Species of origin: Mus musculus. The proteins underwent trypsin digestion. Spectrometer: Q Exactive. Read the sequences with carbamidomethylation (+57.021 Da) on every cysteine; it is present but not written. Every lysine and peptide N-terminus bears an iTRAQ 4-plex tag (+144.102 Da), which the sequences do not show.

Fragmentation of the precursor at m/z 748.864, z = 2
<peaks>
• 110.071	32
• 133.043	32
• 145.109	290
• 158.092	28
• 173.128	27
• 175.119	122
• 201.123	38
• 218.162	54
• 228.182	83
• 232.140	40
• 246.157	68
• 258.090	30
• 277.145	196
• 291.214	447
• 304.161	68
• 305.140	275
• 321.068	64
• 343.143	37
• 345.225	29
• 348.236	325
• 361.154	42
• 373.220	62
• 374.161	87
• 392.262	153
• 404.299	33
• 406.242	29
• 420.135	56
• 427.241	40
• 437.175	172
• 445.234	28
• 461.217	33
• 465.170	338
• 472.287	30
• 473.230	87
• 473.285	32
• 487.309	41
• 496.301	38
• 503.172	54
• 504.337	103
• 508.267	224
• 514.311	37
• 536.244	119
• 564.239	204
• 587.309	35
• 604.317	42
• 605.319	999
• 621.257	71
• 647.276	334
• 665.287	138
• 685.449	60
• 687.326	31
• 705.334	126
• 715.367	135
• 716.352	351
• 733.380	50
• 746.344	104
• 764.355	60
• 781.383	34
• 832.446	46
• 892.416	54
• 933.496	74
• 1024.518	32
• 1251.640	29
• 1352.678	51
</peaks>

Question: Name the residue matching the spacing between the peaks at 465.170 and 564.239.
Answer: The step is 99.069; valine (V) has residue mass 99.068 and matches it.

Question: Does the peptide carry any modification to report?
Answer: No modifications to list.

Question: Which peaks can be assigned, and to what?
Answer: 605.319 y4; 291.214 y1; 716.352 y5-NH3; 465.170 b2; 647.276 b4-H2O; 348.236 y2; 145.109 whole tag; 305.140 b1; 508.267 y3; 564.239 b3; 277.145 a1; 437.175 a2; 665.287 b4; 536.244 a3; 746.344 b5-H2O; 933.496 y7; 764.355 b5; 892.416 b6; 733.380 y5; 832.446 y6; 361.154 int(CVT); 201.123 int(VT); 343.143 int(CVT-H2O); 587.309 y4-H2O; 133.043 imm(C(cam)); 258.090 int(PC); 173.128 int(VT-CO)

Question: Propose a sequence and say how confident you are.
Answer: CCVTVQPCGK
Match probability: 99%